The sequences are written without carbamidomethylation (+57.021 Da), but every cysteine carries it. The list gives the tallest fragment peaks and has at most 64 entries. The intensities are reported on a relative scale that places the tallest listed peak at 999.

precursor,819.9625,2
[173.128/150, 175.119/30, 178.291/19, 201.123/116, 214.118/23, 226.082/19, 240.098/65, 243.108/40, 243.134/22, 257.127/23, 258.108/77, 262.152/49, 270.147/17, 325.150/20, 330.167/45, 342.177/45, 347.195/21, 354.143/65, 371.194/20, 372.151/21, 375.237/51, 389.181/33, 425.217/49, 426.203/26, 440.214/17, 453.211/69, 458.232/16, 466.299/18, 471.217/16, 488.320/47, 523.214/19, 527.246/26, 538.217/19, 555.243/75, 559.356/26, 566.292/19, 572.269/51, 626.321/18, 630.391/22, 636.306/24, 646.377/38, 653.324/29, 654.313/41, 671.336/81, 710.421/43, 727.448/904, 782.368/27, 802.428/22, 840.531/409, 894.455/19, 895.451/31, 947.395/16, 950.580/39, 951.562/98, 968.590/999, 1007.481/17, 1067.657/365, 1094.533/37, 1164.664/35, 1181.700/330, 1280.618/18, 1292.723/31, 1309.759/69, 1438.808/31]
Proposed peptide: SLEQNVQLPAALLSR (99%)
Formula: C71H123N21O23; Precursor error: +0.2 ppm; Explained intensity: 88%; Backbone bonds with an ion: 13 of 14; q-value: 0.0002; From protein: DNA replication licensing factor MCM7 (Mcm7, Q61881); Protein positions: 500-514; Protein's organism: Mus musculus; Residues whose order the peaks leave open: S1-L2
Identified fragments:
y1: 175.119
y2: 262.152
y3: 375.237
y4: 488.320
y5: 559.356
y6: 630.391
y7: 727.448
y8: 840.531
y9: 968.590
y10: 1067.657
y11: 1181.700
y12: 1309.759
y13: 1438.808
b2: 201.123
b3: 330.167
b5: 572.269
b6: 671.336
y7-NH3: 710.421
y9-H2O: 950.580
y9-NH3: 951.562
y12-NH3: 1292.723
y12-H2O++: 646.377
b4-H2O: 440.214
b5-NH3: 555.243
b6-H2O: 653.324
b6-NH3: 654.313
b7-NH3: 782.368
b8-NH3: 895.451
a2: 173.128
int(NV): 214.118
int(EQ-H2O): 240.098
int(QN): 243.108
int(LE): 243.134
int(EQ): 258.108
int(QNV): 342.177
int(EQN-H2O): 354.143
int(LEQ): 371.194
int(EQN): 372.151
int(EQNV): 471.217

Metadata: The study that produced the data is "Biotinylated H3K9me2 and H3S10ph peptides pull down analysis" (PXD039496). The biological source of the sample is Mus musculus. Mouse spermatogonial stem cells were differentiated in vitro for 48 h by co-culture with testicular somatic cells, and lysates were used for pull-down with biotinylated histone H3 peptides. Unmodified H3, H3K9me2 and H3S10ph peptide baits (three replicates each) were compared to identify modification-specific binding proteins. Sample conditions: strain: EGFP-SSC cell line; material: spermatogonial stem cell lysate; treatment: H3K9me2 peptide bait; time: 48 h differentiation co-culture; extract: biotin-streptavidin peptide pull-down, on-bead digest. Proteins were cut into peptides with trypsin. The instrument was Orbitrap Fusion Lumos. Note that fragments of known charge are reported as if singly charged.